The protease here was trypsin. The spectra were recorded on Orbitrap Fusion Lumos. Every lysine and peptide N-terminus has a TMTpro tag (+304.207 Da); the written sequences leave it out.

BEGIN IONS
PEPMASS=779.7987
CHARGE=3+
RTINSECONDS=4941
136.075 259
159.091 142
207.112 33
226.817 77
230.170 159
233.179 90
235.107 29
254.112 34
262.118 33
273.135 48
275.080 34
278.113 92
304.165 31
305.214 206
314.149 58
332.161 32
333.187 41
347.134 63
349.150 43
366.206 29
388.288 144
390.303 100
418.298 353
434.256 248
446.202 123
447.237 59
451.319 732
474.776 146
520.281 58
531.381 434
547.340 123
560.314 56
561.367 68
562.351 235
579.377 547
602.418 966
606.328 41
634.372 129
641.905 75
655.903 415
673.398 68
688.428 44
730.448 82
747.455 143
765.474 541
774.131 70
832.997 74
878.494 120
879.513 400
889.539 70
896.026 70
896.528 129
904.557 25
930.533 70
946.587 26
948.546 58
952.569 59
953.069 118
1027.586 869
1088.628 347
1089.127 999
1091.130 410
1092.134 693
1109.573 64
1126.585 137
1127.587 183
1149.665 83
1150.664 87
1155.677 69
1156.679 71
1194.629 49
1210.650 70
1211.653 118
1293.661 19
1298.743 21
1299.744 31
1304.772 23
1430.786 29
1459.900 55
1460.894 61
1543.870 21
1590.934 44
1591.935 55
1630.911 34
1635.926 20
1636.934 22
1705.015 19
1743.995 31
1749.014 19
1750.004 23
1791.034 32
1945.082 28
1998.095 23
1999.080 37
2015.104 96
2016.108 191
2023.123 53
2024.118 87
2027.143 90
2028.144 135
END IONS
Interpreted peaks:
y3: 333.187
y5: 560.314
y6: 673.398
y9: 930.533
y10: 1027.586
y11: 1459.900
y11^2: 730.448
y12: 1590.934
y14: 1791.034
y14^2: 896.026
y15^2: 952.569
b1: 434.256
b2: 547.340
b3: 634.372
b4: 747.455
b5: 878.494
b6^2: 655.903
b10^2: 832.997
b11^2: 889.539
internal SLM: 332.161
tag ion: 305.214
y14^2 M+1: 896.528
y15^2 M+1: 953.069
y11 M+1: 1460.894
y12 M+1: 1591.935
ID: EISLMKPGSLLINASR
Reliability: 99%
Other candidates: none found
Elemental formula: C91[13C]14H183N23[15N]4O29S
Theoretical neutral mass: 2336.3747 Da
Precursor mass error: -0.2 ppm
Intensity explained: 24%
Cleavages seen: 10 of 15
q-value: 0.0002
Order taken from the database: G8-L10, I12-N13, A14-R16